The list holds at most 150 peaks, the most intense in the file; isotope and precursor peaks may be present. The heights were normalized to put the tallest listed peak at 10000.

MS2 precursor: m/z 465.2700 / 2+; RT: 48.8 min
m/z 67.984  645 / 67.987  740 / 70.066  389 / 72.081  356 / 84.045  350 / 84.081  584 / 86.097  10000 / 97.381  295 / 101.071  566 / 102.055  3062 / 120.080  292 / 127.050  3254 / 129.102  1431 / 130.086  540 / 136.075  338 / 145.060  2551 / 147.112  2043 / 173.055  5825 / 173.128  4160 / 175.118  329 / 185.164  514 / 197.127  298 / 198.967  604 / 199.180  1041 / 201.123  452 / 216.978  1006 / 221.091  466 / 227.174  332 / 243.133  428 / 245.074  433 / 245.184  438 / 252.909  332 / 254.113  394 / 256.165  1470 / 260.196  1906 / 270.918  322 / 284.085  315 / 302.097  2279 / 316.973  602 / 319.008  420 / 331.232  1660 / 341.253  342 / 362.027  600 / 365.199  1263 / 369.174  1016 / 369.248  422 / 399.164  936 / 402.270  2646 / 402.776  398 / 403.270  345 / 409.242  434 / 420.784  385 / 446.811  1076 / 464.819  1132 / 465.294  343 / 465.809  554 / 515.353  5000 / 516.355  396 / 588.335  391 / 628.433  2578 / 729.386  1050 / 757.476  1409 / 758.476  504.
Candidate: GDELLAALK (firm)
Modifications: none
Chemical formula: C41H72N10O14
Calculated mass: 928.5229 Da
Precursor mass error: +2.7 ppm
Backbone bonds with an ion: 7 of 8
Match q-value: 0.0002
From protein: PAB1-binding protein 1 (PBP1, P53297)
Position in protein: 299-307
Organism: Saccharomyces cerevisiae
Neutral mass: 928.525 Da
Assigned peaks:
84.045,immonium E-H2O
84.081,immonium K-NH3
86.097,immonium L/I
102.055,immonium E
129.102,y1-H2O
130.086,y1-NH3
145.060,a2
147.112,y1
173.055,b2
199.180,int. LL-CO
227.174,int. LL
243.133,int. EL
245.074,int. DE
256.165,int. LAA
260.196,y2
284.085,b3-H2O
302.097,b3
331.232,y3
369.248,int. LLAA
402.270,y4
403.270,y4+i
515.353,y5
516.355,y5+i
628.433,y6
757.476,y7
758.476,y7+i

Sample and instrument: In terms of species, the sample is from Saccharomyces cerevisiae. Conditions of this sample: strain: BY4741; material: cells; genotype: MAK3-protein A tagged; treatment: bait Mak3p (NatC); extract: IgG affinity purification of translating ribosomes (sel-TRAP). Protein digestion was performed with trypsin. Fragment spectra were generated by HCD and measured on Q Exactive.